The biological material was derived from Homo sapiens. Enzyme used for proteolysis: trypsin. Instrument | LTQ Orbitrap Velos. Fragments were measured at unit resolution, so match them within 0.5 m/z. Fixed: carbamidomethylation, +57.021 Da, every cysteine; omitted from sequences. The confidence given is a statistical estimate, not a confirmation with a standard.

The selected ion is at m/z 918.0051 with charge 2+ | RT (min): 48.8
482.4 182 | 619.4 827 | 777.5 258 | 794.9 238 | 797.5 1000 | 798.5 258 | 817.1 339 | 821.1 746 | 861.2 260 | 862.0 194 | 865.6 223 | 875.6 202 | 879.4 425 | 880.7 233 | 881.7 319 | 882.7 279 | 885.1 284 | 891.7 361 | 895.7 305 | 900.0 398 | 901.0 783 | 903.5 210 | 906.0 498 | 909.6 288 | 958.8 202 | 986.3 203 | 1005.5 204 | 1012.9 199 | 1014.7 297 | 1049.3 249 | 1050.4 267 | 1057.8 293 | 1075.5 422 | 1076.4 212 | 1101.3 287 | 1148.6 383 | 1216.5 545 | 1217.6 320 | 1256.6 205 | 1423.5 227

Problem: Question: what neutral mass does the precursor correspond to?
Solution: It comes to 1833.996 Da, via (m/z − 1.00728) × 2.

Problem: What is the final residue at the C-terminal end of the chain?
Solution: That is arginine (R).

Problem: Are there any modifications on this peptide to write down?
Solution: No.

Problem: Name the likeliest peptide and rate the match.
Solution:
1. LKGLGAFVIDSDHLGHR, 0.99

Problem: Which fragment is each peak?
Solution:
  482.4 y_4
  619.4 y_5
  797.5 y_15++
  881.7 b_9-H2O
  1014.7 b_10
  1049.3 y_9
  1148.6 y_10
  1216.5 b_12
  1217.6 b_12 iso1
  1423.5 y_13